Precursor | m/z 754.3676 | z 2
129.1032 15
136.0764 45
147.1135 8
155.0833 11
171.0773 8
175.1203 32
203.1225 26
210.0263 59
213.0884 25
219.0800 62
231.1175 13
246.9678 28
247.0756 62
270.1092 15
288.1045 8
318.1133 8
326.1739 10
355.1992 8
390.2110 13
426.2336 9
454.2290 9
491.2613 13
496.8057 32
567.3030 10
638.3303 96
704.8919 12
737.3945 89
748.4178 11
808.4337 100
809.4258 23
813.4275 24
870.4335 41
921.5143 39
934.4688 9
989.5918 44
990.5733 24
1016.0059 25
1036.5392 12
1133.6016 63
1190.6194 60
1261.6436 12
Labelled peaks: 808.4337 is y7; 638.3303 is y5; 737.3945 is y6; 1133.6016 is y10; 247.0756 is b2; 219.0800 is a2; 1190.6194 is y11; 921.5143 is y8; 175.1203 is y1; 213.0884 is int PD; 270.1092 is int GPD; 390.2110 is y3; 491.2613 is y4; 1261.6436 is y12; 1036.5392 is y9; 155.0833 is int GP; 567.3030 is y10^2+; 326.1739 is int PDL; 318.1133 is b3
Likeliest peptide: DMAGPDLAVFTSQR - almost certain
Mods: none
Molecular formula: C64H102N18O22S
Error: +4.6 ppm
Share of listed intensity explained: 60%
Backbone bonds with an ion: 11 of 13
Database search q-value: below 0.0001
Observed mass: 1506.721 Da
Stretches of unproven order: D1-M2, S12-Q13

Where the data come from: The proteins had been digested by trypsin. MS instrument: Q Exactive.